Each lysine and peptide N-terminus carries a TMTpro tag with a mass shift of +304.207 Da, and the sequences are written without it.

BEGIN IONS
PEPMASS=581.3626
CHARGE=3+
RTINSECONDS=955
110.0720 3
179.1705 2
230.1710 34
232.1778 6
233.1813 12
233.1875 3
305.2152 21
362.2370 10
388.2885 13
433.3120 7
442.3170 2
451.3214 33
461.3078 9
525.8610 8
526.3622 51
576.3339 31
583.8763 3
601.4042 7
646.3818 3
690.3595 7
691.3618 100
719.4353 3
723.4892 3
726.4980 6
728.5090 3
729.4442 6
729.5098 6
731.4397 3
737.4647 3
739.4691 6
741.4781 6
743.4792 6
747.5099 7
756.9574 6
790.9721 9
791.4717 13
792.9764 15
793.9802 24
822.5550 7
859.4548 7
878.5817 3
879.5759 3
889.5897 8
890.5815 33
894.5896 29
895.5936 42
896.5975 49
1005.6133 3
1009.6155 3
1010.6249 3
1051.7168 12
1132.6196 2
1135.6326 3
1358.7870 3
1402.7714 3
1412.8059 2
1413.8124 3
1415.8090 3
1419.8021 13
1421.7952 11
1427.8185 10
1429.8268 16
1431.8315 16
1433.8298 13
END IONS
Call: GVDDPAKK
Match confidence: almost certain, 99%
Mods: only the fixed ones
Elemental formula: C59[13C]21H135N13[15N]6O22
Theoretical neutral mass: 1741.0556 Da
Precursor error: +6.0 ppm
Share of listed intensity explained: 38%
Cleavages seen: 6 of 7
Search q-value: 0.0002
Protein's organism: Mus musculus
Precursor neutral mass: 1741.066 Da
Stretches of unproven order: P5-A6
Explained peaks: 305.2152 = whole tag, 362.2370 = b1, 433.3120 = a2, 442.3170 = y2++, 451.3214 = y1, 461.3078 = b2, 526.3622 = y4++, 576.3339 = b3, 583.8763 = y5++, 601.4042 = PAK internal, 646.3818 = b7++, 691.3618 = b4, 859.4548 = b6, 1051.7168 = y4

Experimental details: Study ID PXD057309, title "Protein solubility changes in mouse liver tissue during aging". The biological material was derived from Mus musculus. Digest: trypsin. Instrument = Orbitrap Exploris 480; fragmentation = HCD.